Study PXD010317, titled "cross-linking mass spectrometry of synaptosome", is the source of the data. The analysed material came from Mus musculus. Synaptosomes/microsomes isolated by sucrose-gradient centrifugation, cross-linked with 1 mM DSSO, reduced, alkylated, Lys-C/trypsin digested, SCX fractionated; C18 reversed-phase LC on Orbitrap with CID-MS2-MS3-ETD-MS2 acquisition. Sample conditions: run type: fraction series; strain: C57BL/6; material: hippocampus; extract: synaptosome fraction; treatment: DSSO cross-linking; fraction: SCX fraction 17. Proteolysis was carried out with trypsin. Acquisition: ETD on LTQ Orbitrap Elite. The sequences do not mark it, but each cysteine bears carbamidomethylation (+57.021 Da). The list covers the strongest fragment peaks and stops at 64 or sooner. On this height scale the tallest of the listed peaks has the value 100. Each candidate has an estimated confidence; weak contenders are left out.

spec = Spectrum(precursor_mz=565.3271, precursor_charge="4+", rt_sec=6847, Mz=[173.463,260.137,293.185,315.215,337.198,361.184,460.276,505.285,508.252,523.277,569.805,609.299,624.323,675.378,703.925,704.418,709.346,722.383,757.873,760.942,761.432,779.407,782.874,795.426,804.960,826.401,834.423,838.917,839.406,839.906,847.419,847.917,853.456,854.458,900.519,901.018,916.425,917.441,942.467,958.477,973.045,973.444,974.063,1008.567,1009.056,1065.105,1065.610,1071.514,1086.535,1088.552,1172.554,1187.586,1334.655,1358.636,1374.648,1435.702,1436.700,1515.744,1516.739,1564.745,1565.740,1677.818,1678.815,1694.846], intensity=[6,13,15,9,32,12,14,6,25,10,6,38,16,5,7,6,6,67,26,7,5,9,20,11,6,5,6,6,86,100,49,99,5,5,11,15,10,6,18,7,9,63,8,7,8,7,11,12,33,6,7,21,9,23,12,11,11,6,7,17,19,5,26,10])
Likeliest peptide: LISELLPQIPERNSSLHALK
Est. probability: 0.90
Modifications: none
Molecular formula: C101H172N28O30
Matched intensity: 13%
Taxon: Mus musculus
Observed mass: 2257.279 Da
Stretches of unproven order: L1-E4, L5-P10, S14-H17
Marked peaks: 337.20: z9³⁺; 901.02: z16²⁺ 13C; 460.28: c4; 900.52: z16²⁺; 1065.61: c19²⁺ 13C; 315.22: z3; 973.05: c17²⁺; 703.93: c12²⁺; 1008.57: c18²⁺; 760.94: c13²⁺; 1065.11: c19²⁺; 505.29: z9²⁺; 569.81: z10²⁺; 854.46: z8 13C; 853.46: z8